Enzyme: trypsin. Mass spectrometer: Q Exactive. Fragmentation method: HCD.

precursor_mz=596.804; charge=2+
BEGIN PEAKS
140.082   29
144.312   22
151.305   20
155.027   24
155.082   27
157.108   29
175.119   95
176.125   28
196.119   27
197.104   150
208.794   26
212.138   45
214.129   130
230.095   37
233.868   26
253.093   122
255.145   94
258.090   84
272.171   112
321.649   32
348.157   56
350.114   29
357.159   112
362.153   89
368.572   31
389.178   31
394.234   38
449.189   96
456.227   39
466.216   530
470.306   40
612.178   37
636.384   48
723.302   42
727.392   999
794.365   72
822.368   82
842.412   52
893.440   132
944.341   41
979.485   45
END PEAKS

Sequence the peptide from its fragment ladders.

Precursor m/z = 596.804, charge = 2+, neutral mass = 1191.593 Da.

y ions: C-terminus first, starting mass water plus a proton (19.018):
y1 175.119: +156.101 = R
y2 272.171: +97.052 = P
y4 470.306: +198.135 = maybe V + V
y6 727.392: +257.086 = possibly C(+57.02) + P, or E + Q (order not shown)
y7 842.412: +115.020 = D
y8 979.485: +137.073 = H
Difference between MH+ and the last y ion: 213.12 = possibly G + R, or N + V (order not shown)

The b ions, taken from the N-terminus, build up from a proton (1.007):
b2 214.129: +213.122 = possibly G + R, or N + V (order not shown)
b4 466.216: +252.087 = possibly D + H (order not shown)
b6 723.302: +257.086 = possibly C(+57.02) + P, or E + Q (order not shown)
b7 822.368: +99.066 = V
Step from the last b ion to MH+ less water: 352.22 = an unread stretch

Joining the ladders at b 822.368 and y 272.171: 99.07 = V

Partial sequence: <gap 213.122>HD<gap 257.086>VVPR.

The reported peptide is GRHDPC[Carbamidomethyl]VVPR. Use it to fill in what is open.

Gap 213.122 -> GR (213.123)
Gap 257.086 -> PC[Carbamidomethyl] (257.083)
The peptide's calculated mass is 1191.593 Da.

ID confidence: confident, 99%
Explained peaks: 157.108 -> y1-H2O, 175.119 -> y1, 196.119 -> b2-H2O, 197.104 -> b2-NH3, 214.129 -> b2, 230.095 -> internal PC[Carbamidomethyl]-CO, 253.093 -> internal HD, 255.145 -> y2-NH3, 258.090 -> internal PC[Carbamidomethyl], 272.171 -> y2, 357.159 -> internal PC[Carbamidomethyl]V, 362.153 -> b6^2, 449.189 -> b4-NH3, 456.227 -> internal PC[Carbamidomethyl]VV, 466.216 -> b4, 470.306 -> y4, 723.302 -> b6, 727.392 -> y6, 822.368 -> b7, 842.412 -> y7, 979.485 -> y8